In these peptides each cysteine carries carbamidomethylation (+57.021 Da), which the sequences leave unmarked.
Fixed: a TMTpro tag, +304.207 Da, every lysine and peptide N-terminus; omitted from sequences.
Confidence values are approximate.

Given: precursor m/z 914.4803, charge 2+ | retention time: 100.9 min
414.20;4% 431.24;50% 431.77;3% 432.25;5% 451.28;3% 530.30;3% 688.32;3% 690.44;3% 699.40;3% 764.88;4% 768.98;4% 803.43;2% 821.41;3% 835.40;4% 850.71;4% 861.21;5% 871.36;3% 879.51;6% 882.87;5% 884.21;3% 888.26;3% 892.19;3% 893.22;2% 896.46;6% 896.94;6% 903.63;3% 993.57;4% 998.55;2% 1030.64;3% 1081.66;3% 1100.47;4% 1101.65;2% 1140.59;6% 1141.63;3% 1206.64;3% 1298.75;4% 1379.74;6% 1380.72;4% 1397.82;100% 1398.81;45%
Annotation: 431.24 y4, 530.30 y5 +V, 688.32 y7 +GT, 835.40 y8 +F, 879.51 b6, 993.57 b7 +N, 1140.59 b8 +F, 1298.75 b10 +GT, 1397.82 b11 +V, 414.20 y4-NH3, 1379.74 b11-H2O, 1141.63 b8 isotope, 1398.81 b11 isotope
Top candidate: GVLSAFNFGTVPSNN
Estimated probability: 90%
Other contenders: none in contention
Formula: C76[13C]7H127N19[15N]2O25; Monoisotopic mass: 1826.9488 Da; Mass error: -1.5 ppm; Matched intensity: 71%; Cleavages seen: 5 of 14; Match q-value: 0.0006; Organism: Homo sapiens

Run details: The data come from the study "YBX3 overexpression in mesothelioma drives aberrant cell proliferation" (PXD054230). The sample material stems from Homo sapiens. Conditions of this sample: material: cultured cells; mixed conditions: mesothelioma patient-derived cell lines 7T, 8T, 13T and healthy primary control cells. The peptides come from proteins digested with trypsin. The fragmentation method was CID, and the measurements were made on Orbitrap Fusion Lumos. Fragment masses are of low resolution, good to about 0.5 m/z.